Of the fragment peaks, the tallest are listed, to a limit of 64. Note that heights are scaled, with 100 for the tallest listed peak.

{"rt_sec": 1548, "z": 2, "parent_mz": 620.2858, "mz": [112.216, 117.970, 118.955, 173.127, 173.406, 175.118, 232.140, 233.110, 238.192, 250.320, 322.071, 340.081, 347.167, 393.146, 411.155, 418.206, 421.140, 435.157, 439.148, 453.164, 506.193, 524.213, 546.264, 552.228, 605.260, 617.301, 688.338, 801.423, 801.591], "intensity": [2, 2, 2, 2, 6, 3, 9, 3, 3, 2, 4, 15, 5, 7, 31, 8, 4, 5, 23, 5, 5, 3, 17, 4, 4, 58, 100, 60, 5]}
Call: SC[Trioxidation]TVLAAQADGR
Est. probability: 85%
Modifications: trioxidation on C2
Molecular formula: C47H82N16O21S
Calculated mass: 1238.5561 Da
Mass error: +0.8 ppm
Protein match: Carbon monoxide dehydrogenase small chain (coxS, A0A0D8FWN7)
Position in protein: 58-69
Measured neutral mass: 1238.557 Da
Residues the ladder does not order: S1-T3
Annotated peaks:
y7+	688.338
y8+	801.423
y6+	617.301
a4+	411.155
b4+	439.148
y5+	546.264
b3+	340.081
y2+	232.140
y4+	418.206
y3+	347.167
b4-H2O+	421.140
b3-H2O+	322.071
b6-H2O+	605.260
b5+	552.228
y1+	175.118

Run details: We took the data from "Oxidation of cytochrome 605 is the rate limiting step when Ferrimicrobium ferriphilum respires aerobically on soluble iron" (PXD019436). Taxon: Ferrimicrobium acidiphilum DSM 19497. Sample conditions: strain: DSM 19497; material: cells. The proteins were cleaved with trypsin. Spectra from Orbitrap Fusion, fragmentation method HCD.